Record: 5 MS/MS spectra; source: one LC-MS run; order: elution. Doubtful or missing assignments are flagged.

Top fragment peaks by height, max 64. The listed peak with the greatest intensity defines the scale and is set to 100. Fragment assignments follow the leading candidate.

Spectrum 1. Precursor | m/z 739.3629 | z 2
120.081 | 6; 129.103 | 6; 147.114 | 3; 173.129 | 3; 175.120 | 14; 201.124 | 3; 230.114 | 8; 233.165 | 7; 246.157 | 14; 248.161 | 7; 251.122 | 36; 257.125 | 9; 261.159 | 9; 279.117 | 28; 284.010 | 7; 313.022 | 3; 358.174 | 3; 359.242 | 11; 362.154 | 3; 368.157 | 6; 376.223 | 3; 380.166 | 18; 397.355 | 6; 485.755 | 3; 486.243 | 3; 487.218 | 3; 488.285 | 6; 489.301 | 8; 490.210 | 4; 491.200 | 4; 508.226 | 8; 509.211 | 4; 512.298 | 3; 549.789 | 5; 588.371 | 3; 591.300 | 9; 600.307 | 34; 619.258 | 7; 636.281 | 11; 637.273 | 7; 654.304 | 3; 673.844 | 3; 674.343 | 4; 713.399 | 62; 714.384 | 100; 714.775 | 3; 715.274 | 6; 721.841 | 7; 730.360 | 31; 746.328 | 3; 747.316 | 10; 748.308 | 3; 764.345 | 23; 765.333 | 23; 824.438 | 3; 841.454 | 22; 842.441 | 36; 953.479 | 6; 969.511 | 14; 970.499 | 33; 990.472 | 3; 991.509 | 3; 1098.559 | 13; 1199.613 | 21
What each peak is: 120.081 = imm(F) | 175.120 = y(1) | 230.114 = TQ internal | 246.157 = y(2) | 251.122 = a(2) | 257.125 = QQ internal | 279.117 = b(2) | 358.174 = TQQ internal | 359.242 = y(3) | 362.154 = b(3)-H2O | 380.166 = b(3) | 485.755 = y(8)^2 | 488.285 = y(4) | 490.210 = b(4)-H2O | 491.200 = b(4)-NH3 | 508.226 = b(4) | 549.789 = y(9)^2 | 591.300 = y(10)-H2O^2 | 600.307 = y(10)^2 | 619.258 = b(5)-NH3 | 636.281 = b(5) | 673.844 = y(11)^2 | 674.343 = y(11)^2+i | 714.384 = y(6) | 730.360 = p-H2O^2 | 746.328 = b(6)-H2O | 747.316 = b(6)-NH3 | 764.345 = b(6) | 824.438 = y(7)-H2O | 842.441 = y(7) | 953.479 = y(8)-NH3 | 970.499 = y(8) | 1098.559 = y(9) | 1199.613 = y(10)
Putative peptide: MFTQQQPQ[Deamidated]ELAR, probability 0.55; alternatively MFTQQQ[Deamidated]PQELAR, probability 0.40
Localization is not certain.
Taxon: Homo sapiens

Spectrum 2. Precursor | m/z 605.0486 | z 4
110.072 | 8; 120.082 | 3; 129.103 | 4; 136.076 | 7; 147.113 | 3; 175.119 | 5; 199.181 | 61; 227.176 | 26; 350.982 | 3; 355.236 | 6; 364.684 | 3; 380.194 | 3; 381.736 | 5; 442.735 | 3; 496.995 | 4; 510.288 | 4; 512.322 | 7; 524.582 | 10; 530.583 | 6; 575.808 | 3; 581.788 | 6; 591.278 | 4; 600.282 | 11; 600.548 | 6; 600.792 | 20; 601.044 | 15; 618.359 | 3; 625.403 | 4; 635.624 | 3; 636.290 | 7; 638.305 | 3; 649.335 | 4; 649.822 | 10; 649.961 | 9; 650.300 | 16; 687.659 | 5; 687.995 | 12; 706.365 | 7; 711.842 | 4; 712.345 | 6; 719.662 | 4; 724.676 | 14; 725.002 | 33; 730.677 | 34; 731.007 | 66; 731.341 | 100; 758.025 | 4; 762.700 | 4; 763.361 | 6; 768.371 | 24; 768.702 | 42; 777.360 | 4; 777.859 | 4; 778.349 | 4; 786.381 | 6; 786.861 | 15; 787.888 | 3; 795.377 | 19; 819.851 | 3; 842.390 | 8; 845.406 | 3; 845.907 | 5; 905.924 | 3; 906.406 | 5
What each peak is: 110.072 = imm(H) | 120.082 = imm(F) | 136.076 = imm(Y) | 175.119 = y(1) | 199.181 = a(2) | 227.176 = b(2) | 380.194 = EIH internal | 442.735 = y(7)^2 | 581.788 = y(9)^2 | 600.548 = p-H2O^4 | 600.792 = p-NH3^4 | 601.044 = p-NH3^4+i | 618.359 = y(5) | 650.300 = y(15)^3 | 687.995 = y(16)^3 | 712.345 = y(11)^2 | 731.007 = y(17)^3 | 731.341 = y(17)^3+i | 768.702 = y(18)^3 | 777.859 = y(12)^2 | 842.390 = y(13)^2 | 906.406 = y(14)^2
Putative peptide: IIEIHQEMFNYN[Deamidated]EHEVSKR, probability 0.65; alternatively IIEIHQ[Deamidated]EMFNYNEHEVSKR, probability 0.20; alternatively IIEIHQEMFN[Deamidated]YNEHEVSKR, probability 0.10
Localization is not certain.
Taxon: Homo sapiens

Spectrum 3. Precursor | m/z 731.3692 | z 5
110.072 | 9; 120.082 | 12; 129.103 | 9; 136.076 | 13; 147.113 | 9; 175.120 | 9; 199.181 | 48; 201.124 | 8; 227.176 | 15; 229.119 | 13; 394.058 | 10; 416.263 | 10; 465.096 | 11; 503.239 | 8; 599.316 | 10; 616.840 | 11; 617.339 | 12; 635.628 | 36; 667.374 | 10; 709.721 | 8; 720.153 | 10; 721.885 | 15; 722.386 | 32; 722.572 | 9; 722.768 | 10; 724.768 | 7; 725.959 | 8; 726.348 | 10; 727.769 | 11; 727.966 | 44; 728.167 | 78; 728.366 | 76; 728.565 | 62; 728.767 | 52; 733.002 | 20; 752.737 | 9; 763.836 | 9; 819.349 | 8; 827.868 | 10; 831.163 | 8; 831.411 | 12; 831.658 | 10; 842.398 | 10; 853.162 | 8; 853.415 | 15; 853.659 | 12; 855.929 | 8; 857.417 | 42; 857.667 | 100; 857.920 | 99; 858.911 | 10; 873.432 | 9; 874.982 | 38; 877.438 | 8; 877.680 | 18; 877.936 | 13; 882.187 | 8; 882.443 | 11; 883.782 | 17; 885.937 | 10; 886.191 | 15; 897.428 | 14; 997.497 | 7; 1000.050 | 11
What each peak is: 110.072 = imm(H) | 120.082 = imm(F) | 129.103 = y(1)-H2O | 136.076 = imm(Y) | 147.113 = y(1) | 199.181 = a(2) | 227.176 = b(2) | 503.239 = y(8)^2 | 599.316 = y(5) | 635.628 = y(15)^3 | 709.721 = b(17)^3 | 727.769 = p-H2O^5 | 727.966 = p-NH3^5 | 728.167 = p-NH3^5+i | 728.366 = y(6) | 752.737 = b(18)^3 | 763.836 = y(12)^2 | 819.349 = y(13)-NH3^2 | 827.868 = y(13)^2 | 842.398 = y(7) | 874.982 = b(14)^2 | 1000.050 = b(16)^2
Putative peptide: LITEIENMRHRIIEIHQEMFNYNEHEVSK, probability 0.90
Monoisotopic mass: 3651.7926 Da | Taxon: Homo sapiens

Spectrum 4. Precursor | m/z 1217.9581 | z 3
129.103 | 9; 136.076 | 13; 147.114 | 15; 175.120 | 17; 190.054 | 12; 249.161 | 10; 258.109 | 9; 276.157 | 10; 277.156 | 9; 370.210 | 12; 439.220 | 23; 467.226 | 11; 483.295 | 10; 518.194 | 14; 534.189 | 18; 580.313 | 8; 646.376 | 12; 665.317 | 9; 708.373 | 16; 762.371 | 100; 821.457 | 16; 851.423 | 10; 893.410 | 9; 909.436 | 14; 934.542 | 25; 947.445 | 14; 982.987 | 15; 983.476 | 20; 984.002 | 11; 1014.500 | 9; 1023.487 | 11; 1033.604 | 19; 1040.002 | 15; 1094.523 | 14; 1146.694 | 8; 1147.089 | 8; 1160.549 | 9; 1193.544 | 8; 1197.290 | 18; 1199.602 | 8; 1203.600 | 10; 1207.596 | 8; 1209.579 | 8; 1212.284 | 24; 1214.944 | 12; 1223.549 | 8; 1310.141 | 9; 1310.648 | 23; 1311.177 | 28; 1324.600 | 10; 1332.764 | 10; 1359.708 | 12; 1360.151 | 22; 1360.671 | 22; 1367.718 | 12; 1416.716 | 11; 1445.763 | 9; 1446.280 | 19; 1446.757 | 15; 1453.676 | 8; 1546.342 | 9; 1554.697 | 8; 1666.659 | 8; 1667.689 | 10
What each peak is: 136.076 = imm(Y) | 175.120 = y(1) | 467.226 = y(3) | 580.313 = y(4) | 708.373 = y(5) | 821.457 = y(6) | 934.542 = y(7) | 1033.604 = y(8) | 1040.002 = b(18)^2 | 1146.694 = y(9) | 1160.549 = b(20)^2 | 1212.284 = p-NH3^3 | 1310.141 = b(23)^2 | 1310.648 = b(23)^2+i | 1332.764 = y(11) | 1367.718 = y(23)^2 | 1445.763 = y(25)^2
Putative peptide: NWM[Oxidation]NSLGVNPHVNHLYADLQDALVILQLYER, probability 0.90
Monoisotopic mass: 3650.8304 Da | Taxon: Homo sapiens

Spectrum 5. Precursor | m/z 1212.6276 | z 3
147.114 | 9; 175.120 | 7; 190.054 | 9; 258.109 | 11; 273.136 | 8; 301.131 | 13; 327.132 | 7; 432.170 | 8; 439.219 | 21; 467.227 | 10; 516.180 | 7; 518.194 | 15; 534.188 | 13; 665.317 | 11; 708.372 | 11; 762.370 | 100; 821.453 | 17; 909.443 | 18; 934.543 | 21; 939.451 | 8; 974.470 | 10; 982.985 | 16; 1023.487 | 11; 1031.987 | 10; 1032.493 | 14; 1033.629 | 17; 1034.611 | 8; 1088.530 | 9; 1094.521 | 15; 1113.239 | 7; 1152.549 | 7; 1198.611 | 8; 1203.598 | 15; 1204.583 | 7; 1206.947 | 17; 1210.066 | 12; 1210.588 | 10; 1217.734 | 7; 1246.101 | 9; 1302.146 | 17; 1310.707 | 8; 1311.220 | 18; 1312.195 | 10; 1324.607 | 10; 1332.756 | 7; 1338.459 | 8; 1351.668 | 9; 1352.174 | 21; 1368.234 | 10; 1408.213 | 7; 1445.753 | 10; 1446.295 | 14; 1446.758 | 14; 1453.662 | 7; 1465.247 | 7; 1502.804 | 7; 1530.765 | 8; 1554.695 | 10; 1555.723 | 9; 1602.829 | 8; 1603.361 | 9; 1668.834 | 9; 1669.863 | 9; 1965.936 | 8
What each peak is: 175.120 = y(1) | 273.136 = a(2) | 301.131 = b(2) | 432.170 = b(3) | 467.227 = y(3) | 708.372 = y(5) | 821.453 = y(6) | 934.543 = y(7) | 974.470 = b(17)^2 | 1023.487 = b(18)-NH3^2 | 1031.987 = b(18)^2 | 1032.493 = b(18)^2+i | 1088.530 = b(19)^2 | 1152.549 = b(20)^2 | 1206.947 = p-NH3^3 | 1210.066 = b(21)^2 | 1217.734 = y(10) | 1302.146 = b(23)^2 | 1310.707 = y(22)^2 | 1311.220 = y(22)^2+i | 1332.756 = y(11) | 1351.668 = b(24)^2 | 1352.174 = b(24)^2+i | 1408.213 = b(25)^2 | 1445.753 = y(25)^2 | 1602.829 = y(28)^2
Putative peptide: NWMNSLGVNPHVNHLYADLQDALVILQLYER, probability 0.99
Monoisotopic mass: 3634.8355 Da | Taxon: Homo sapiens

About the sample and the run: The sample was sourced from Homo sapiens. Proteolysis: trypsin. The method of fragmentation was HCD.